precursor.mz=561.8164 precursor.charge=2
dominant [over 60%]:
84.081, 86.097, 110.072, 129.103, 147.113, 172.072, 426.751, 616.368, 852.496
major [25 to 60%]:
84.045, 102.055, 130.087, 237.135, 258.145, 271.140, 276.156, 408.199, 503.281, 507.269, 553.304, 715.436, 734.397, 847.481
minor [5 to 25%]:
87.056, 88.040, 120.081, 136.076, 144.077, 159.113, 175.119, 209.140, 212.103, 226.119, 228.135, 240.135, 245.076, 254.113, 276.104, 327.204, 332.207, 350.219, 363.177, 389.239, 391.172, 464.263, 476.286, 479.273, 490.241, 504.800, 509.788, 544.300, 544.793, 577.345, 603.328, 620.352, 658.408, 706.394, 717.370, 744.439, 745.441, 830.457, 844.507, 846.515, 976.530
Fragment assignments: 147.113 (y1); 276.156 (y2); 389.239 (y3); 503.281 (y4); 616.368 (y5); 715.436 (y6); 852.496 (y7); 426.751 (y7++); 476.286 (y8++); 504.800 (y9++); 172.072 (b2); 271.140 (b3); 408.199 (b4); 507.269 (b5); 620.352 (b6); 734.397 (b7); 847.481 (b8); 976.530 (b9); 129.103 (y1-H2O); 130.087 (y1-NH3); 258.145 (y2-H2O); 254.113 (b3-NH3); 391.172 (b4-NH3); 490.241 (b5-NH3); 603.328 (b6-NH3); 717.370 (b7-NH3); 830.457 (b8-NH3); 87.056 (a1); 144.077 (a2); 479.273 (a5); 553.304 (p-NH3++); 209.140 (internal VH-CO); 228.135 (internal IN); 237.135 (internal VH); 327.204 (internal VIN); 350.219 (internal HVI); 464.263 (internal HVIN); 84.045 (imm E-H2O); 84.081 (imm K-NH3); 86.097 (imm L/I); 102.055 (imm E); 110.072 (imm H)
Peptide candidates: {"NGVHVINLEK": 0.99}
Mods: none | Error: -0.9 ppm | Intensity explained: 84% | Bond coverage: 9 of 9 | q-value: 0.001 | Stretches of unproven order: none

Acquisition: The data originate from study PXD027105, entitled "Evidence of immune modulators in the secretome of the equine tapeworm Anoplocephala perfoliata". Culture supernatant (DMEM, 39 °C, 5 h) centrifuged, filtered, concentrated, SEC-purified into EVs and EV-depleted ESP; EV surface shaved with trypsin (gel-free); EVs/ESP run on 1D SDS-PAGE, gel slices in-gel digested; nanoLC-MS/MS on Q Exactive HF. The protease used was trypsin. The mass spectrometer was Q Exactive HF.